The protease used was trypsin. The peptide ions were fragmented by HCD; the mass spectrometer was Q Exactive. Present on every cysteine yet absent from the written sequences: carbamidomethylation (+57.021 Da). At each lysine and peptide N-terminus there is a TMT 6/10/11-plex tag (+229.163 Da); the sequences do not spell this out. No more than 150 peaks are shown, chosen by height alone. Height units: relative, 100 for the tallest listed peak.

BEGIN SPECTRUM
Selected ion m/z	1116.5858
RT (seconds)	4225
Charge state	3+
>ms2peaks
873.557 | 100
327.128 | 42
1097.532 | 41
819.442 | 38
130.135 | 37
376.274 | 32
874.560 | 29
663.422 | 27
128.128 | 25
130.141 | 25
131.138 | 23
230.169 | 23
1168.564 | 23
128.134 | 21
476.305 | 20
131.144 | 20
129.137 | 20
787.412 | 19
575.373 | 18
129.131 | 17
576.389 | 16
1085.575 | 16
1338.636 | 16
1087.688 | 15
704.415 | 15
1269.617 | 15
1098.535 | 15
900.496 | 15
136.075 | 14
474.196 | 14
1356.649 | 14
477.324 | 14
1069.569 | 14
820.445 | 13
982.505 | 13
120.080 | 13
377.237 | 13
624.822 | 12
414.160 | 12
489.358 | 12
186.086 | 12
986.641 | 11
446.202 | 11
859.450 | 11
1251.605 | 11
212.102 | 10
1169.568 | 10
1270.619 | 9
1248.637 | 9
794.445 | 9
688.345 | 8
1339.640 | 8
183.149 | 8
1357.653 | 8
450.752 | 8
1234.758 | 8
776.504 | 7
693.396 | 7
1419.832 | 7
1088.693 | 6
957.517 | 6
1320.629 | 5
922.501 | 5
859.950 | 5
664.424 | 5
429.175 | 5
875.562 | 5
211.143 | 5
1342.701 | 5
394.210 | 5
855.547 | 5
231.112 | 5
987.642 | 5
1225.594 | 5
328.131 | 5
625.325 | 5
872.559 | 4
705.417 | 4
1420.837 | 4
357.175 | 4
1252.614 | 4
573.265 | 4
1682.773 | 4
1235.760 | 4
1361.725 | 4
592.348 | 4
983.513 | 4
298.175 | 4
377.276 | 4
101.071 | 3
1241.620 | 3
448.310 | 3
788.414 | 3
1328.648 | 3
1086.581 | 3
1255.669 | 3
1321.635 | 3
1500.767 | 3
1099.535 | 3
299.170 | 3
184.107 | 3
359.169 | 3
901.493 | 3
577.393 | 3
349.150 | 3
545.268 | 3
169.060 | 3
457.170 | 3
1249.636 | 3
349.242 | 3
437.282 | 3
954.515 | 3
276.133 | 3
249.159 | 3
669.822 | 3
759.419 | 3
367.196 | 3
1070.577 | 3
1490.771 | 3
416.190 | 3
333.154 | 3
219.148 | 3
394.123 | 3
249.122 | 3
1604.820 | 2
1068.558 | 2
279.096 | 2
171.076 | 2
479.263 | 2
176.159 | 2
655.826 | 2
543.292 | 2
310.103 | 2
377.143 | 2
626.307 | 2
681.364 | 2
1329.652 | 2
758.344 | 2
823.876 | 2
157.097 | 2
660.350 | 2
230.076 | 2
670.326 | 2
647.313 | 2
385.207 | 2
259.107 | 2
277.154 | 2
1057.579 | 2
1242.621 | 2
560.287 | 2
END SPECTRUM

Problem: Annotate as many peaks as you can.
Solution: 873.557 -> y6 | 327.128 -> PND internal | 1097.532 -> b7 | 819.442 -> b5 | 130.135 -> reporter ion | 376.274 -> y1 | 874.560 -> y6 isotope | 663.422 -> y4 | 128.128 -> reporter ion | 130.141 -> reporter ion | 131.138 -> reporter ion | 230.169 -> cleaved tag | 1168.564 -> b8 | 128.134 -> reporter ion | 476.305 -> b2 | 131.144 -> reporter ion | 129.137 -> reporter ion | 575.373 -> b3 | 129.131 -> reporter ion | 576.389 -> y3 | 1338.636 -> b10-H2O | 1087.688 -> y8 | 704.415 -> b4 | 1269.617 -> b9 | 1098.535 -> b7 isotope | 136.075 -> immonium Y | 474.196 -> PNDF internal | 1356.649 -> b10 | 820.445 -> b5 isotope | 982.505 -> b6 | 120.080 -> immonium F | 377.237 -> b1 | 414.160 -> SPND internal | 489.358 -> y2 | 186.086 -> GQ internal | 986.641 -> y7 | 1251.605 -> b9-H2O | 212.102 -> PN internal | 1169.568 -> b8 isotope | 1270.619 -> b9 isotope | 1339.640 -> b10-H2O isotope | 183.149 -> LP-CO internal | 1357.653 -> b10 isotope | 1234.758 -> y9 | 776.504 -> y5 | 1419.832 -> y11 | 1088.693 -> y8 isotope | 664.424 -> y4 isotope | 875.562 -> y6 2nd isotope | 211.143 -> LP internal | 855.547 -> y6-H2O | 231.112 -> FT-H2O internal | 987.642 -> y7 isotope | 328.131 -> PND internal isotope | 705.417 -> b4 isotope | 1420.837 -> y11 isotope | 357.175 -> ATSP internal | 1252.614 -> b9-H2O isotope | 573.265 -> PNDFV internal | 1682.773 -> b13 | 1235.760 -> y9 isotope | 983.513 -> b6 isotope | 298.175 -> PLS internal | 377.276 -> y1 isotope | 101.071 -> immonium Q | 1241.620 -> a9 | 448.310 -> a2 | 1328.648 -> a10 | 1099.535 -> b7 2nd isotope | 184.107 -> PN-CO internal | 577.393 -> y3 isotope | 349.242 -> a1 | 437.282 -> y6++ | 954.515 -> a6 | 276.133 -> QF internal | 333.154 -> GQF internal | 394.123 -> DYD internal | 249.122 -> FT internal | 279.096 -> DY internal | 377.143 -> NDF internal | 1329.652 -> a10 isotope | 157.097 -> VG internal | 230.076 -> ND internal | 385.207 -> PLSS internal | 1242.621 -> a9 isotope

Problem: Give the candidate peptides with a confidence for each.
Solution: FVVEDYDATSPNDFVGQFTLPLSSLK (0.99)

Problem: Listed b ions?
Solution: b1, b2, b3, b4, b5, b6, b7, b8, b9, b10 and b13.

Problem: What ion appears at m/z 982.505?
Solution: Ion: b6. m/z: 982.505. Corresponds to the first 6 residues (FVVEDY), charge 1+.

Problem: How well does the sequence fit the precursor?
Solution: The error is -0.7 ppm relative to the theoretical m/z of 1116.5866.

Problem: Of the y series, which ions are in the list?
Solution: y1, y2, y3, y4, y5, y6, y7, y8, y9 and y11.